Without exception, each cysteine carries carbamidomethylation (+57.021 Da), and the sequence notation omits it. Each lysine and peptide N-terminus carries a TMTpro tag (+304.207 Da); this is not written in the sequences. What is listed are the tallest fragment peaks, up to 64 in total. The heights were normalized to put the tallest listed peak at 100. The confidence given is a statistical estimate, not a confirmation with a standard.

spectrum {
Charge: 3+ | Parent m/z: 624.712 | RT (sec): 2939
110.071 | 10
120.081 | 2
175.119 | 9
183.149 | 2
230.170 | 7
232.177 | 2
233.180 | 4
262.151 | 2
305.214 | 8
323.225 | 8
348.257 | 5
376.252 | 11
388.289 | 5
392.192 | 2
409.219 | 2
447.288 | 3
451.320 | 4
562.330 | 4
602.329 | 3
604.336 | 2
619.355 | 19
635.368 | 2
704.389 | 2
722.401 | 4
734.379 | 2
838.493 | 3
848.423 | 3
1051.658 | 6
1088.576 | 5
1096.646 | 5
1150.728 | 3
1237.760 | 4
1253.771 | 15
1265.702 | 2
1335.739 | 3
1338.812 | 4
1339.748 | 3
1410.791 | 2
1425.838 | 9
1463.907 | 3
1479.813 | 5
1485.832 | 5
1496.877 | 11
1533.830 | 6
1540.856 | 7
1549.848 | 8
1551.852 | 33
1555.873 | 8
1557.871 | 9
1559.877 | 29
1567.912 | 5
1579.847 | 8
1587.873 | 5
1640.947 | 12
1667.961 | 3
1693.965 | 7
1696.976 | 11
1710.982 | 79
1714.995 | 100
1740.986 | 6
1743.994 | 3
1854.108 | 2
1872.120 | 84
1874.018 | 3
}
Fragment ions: y1 +R = 175.12, y2 +S = 262.15, y3 +F = 409.22, y5 +PI = 619.36, y6 +K = 1051.66, y7 +V = 1150.73, y8 +S = 1237.76, y9 +T = 1338.81, y10 +S = 1425.84, y11 +A = 1496.88, b1 +A = 376.25, b2 +A = 447.29, b4 +ST = 635.37, b5 +S = 722.40, b7 +VK = 1253.77, b9 +PI = 1463.91, y3-NH3 = 392.19, y5-NH3 = 602.33, b5-H2O = 704.39, a1 = 348.26, p = 1872.12, immonium F = 120.08, tag ion = 305.21
Peptide call: AASTSVKPIFSR, very strong
PTMs: only the fixed ones
Chemical formula: C72[13C]14H144N18[15N]4O23
Monoisotopic mass: 1871.1126 Da
Intensity explained: 33%
Backbone bonds with an ion: 10 of 11
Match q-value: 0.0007
From protein: NADH dehydrogenase [ubiquinone] 1 alpha subcomplex subunit 6 (Ndufa6, D4A3V2)
Position in protein: 14-25
Cleavage: one end was not made by the enzyme

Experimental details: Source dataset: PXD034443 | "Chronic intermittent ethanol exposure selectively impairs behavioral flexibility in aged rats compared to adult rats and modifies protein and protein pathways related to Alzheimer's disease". This one is from Rattus norvegicus. Sample details: material: hippocampus; time: aged (70 weeks old at start); tmt mix: ethanol gavage and water gavage rats; fraction: 18. Digested with trypsin. Spectrometer: Q Exactive HF.